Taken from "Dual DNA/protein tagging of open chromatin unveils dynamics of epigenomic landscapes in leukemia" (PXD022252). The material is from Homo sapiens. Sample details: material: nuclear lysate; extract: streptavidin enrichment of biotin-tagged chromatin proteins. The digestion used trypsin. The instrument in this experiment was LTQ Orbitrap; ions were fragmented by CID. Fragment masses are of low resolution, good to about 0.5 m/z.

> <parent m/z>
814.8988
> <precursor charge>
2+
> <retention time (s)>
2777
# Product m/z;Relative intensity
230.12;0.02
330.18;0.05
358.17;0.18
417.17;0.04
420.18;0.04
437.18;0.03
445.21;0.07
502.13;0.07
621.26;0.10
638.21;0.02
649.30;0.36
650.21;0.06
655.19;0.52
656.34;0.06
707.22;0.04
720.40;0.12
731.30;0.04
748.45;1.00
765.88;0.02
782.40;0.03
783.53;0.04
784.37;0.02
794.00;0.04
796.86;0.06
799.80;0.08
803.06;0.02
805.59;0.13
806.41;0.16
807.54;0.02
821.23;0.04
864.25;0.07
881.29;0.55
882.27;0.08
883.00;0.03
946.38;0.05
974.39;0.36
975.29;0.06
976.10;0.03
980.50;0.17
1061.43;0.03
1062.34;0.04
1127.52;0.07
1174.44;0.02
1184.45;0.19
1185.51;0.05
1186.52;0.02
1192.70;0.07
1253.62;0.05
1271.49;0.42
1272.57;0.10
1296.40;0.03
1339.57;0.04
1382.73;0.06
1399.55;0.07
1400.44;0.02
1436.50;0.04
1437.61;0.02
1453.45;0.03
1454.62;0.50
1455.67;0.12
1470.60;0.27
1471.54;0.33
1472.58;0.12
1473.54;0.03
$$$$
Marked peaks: 437.18 is y3, 655.19 is y5, 881.29 is y7, 980.50 is y8, 1127.52 is y9, 1184.45 is y10, 1271.49 is y11, 358.17 is b1, 445.21 is b2, 502.13 is b3, 649.30 is b4, 748.45 is b5, 974.39 is b7, 1061.43 is b8, 1339.57 is b10, 1454.62 is b11, 420.18 is y3-NH3, 638.21 is y5-NH3, 864.25 is y7-NH3, 1253.62 is y11-H2O, 731.30 is b5-NH3, 1174.44 is b9-H2O, 330.18 is a1, 417.17 is a2, 621.26 is a4, 720.40 is a5, 805.59 is prec-H2O²⁺, 650.21 is b4+i, 656.34 is y5+i, 882.27 is y7+i, 975.29 is b7+i, 1185.51 is y10+i, 1272.57 is y11+i, 1455.67 is b11+i
Possible sequences:
1. [TMT6plex]-QSGFVPESMFDR 99%
Mods: a TMT 6/10/11-plex tag on the N-terminus | Molecular formula: C69[13C]4H110N17[15N]O22S | Theoretical neutral mass: 1627.7867 Da | Precursor mass error: -2.3 ppm | Explained intensity: 75% | Bonds covered: 10 of 11 | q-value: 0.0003 | Measured neutral mass: 1627.783 Da | Stretches of unproven order: P6-E7